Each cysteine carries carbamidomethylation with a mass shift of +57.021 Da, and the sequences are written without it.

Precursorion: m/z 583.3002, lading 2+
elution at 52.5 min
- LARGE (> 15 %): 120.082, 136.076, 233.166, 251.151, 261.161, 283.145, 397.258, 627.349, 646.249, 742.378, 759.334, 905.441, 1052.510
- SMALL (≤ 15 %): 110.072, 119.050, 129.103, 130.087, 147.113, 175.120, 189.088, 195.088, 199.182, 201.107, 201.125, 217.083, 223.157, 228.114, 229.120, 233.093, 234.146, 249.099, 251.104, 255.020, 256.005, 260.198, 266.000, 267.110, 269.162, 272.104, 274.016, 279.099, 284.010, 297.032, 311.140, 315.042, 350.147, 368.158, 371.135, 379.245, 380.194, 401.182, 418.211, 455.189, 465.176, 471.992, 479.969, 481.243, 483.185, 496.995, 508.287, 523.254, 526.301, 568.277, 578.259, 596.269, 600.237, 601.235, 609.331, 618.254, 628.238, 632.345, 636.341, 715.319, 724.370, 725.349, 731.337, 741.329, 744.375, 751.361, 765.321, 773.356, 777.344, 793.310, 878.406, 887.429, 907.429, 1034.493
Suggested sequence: IFYDTEHLK - near certain
Modified residues: none | Calculated mass: 1164.5815 Da | Matched intensity: 73% | Backbone bonds with an ion: 8 of 8 | Protein match: WD repeat-containing protein 44 (WDR44, Q5JSH3) | Location: 717-725 | Taxon: Homo sapiens | Stretches of unproven order: none
Labelled peaks: 147.113: y1 +K, 260.198: y2 +L, 397.258: y3 +H, 526.301: y4 +E, 627.349: y5 +T, 742.378: y6 +D, 905.441: y7 +Y, 1052.510: y8 +F, 261.161: b2 +IF, 129.103: y1-H2O, 130.087: y1-NH3, 379.245: y3-H2O, 508.287: y4-H2O, 724.370: y6-H2O, 725.349: y6-NH3, 887.429: y7-H2O, 1034.493: y8-H2O, 233.166: a2, 189.088: int DT-CO, 217.083: int DT, 223.157: int HL-CO, 249.099: int EH-H2O, 251.104: int YD-CO, 251.151: int HL, 267.110: int EH, 279.099: int YD, 283.145: int FY-CO, 311.140: int FY, 350.147: int TEH-H2O, 368.158: int TEH, 380.194: int EHL, 481.243: int TEHL, 483.185: int DTEH, 110.072: imm H, 120.082: imm F, 136.076: imm Y

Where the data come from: The sample analysed here came from Homo sapiens. MS2 fragmentation method: HCD.